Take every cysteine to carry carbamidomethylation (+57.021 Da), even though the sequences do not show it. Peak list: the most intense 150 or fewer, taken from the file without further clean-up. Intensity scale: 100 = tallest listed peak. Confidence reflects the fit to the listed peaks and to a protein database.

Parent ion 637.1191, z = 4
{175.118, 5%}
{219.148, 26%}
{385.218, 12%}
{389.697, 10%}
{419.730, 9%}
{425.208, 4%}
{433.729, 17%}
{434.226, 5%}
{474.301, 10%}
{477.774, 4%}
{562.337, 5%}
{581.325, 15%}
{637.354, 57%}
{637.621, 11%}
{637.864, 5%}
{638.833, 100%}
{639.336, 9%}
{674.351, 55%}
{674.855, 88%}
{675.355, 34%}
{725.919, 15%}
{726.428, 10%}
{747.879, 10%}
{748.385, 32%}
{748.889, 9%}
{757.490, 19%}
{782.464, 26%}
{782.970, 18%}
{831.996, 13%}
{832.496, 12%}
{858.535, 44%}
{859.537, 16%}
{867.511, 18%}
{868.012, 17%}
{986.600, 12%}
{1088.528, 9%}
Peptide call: RLDKNNAAVLLVDHQTGLLSLVR (confidence 0.99)
PTMs: none
Formula: C111H193N35O33
Calculated mass: 2544.4500 Da
Mass error: -1.1 ppm
Matched intensity: 35%
Observed mass: 2544.447 Da
Order not shown by the fragments: R1-D3, K4-A7, L11-D13, G17-L19, S20-V22
Ions assigned: 175.12 [y1], 474.30 [y4], 757.49 [y7], 858.54 [y8], 986.60 [y9], 562.34 [y10^2], 725.92 [y13^2], 782.46 [y14^2], 832.00 [y15^2], 867.51 [y16^2], 385.22 [b3], 433.73 [b8-NH3^2], 434.23 [b8-NH3^2 iso1], 782.97 [y14^2 iso1], 832.50 [y15^2 iso1], 859.54 [y8 iso1], 868.01 [y16^2 iso1]

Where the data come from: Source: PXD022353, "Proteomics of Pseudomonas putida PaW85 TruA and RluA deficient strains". Origin (species): Pseudomonas putida KT2440. Conditions of this sample: strain: PaW85 (KT2440 isogenic); material: whole cells; genotype: rluA deletion; medium: M9 glucose + casamino acids; time: mid-log phase. Protease: trypsin. MS instrument: LTQ Orbitrap XL.